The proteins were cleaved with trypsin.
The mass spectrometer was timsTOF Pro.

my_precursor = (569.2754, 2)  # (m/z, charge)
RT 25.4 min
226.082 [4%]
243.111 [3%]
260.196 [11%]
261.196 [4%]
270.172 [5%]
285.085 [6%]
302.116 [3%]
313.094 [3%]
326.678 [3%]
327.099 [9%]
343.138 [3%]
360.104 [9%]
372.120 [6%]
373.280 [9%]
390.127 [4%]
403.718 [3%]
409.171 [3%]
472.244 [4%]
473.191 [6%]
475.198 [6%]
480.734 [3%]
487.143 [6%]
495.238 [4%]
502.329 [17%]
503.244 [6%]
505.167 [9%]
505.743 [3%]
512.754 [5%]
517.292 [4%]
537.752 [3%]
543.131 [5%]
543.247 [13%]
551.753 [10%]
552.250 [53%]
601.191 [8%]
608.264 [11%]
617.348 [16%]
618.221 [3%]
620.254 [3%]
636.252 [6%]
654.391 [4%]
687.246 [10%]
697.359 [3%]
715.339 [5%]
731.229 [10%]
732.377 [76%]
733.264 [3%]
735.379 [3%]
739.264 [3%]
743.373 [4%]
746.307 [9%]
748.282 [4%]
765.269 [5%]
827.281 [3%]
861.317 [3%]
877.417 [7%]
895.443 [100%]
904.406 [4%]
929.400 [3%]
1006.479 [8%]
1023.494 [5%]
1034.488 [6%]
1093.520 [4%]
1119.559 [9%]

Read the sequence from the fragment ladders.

Precursor m/z = 569.2754, charge = 2+, neutral mass = 1136.536 Da.

y fragments, read from the C-terminus, starting with one water and one proton (19.018):
y2 260.196: +241.178 = a gap that may be K + L/I (this step gives no order)
y3 373.280: +113.084 = L/I
y4 502.329: +129.049 = E
y5 617.348: +115.019 = D
y6 732.377: +115.029 = D
y7 895.443: +163.066 = Y
y8 1023.494: +128.051 = Q
The whole peptide (MH+) lies 114.05 above the last y ion, matching N

b ions read from the N-terminal end; the starting point is a proton (1.007):
b2 243.111: +242.104 = a gap that may be N + Q (this step gives no order)
b? 765.269: +522.158 = residues left unassigned
MH+ less water exceeds the last b ion by 354.26, corresponding to residues left unassigned

Combined: NQYDDEL{241.178}. These steps give only the mass of each gap. I and L are not distinguished.

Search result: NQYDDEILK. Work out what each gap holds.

- LK: calculated 241.179, observed 241.178
Whole peptide: calculated 1136.535 Da, measured 1136.536.

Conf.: firm
Matched peaks:
260.196 y2+
373.280 y3+
502.329 y4+
617.348 y5+
732.377 y6+
895.443 y7+
1023.494 y8+
243.111 b2+
765.269 b6+
715.339 y6-NH3+
877.417 y7-H2O+
1006.479 y8-NH3+
503.244 y8-H2O++
226.082 b2-NH3+
618.221 b5-H2O+
861.317 b7-NH3+
360.104 internal-DDE
473.191 internal-DDEI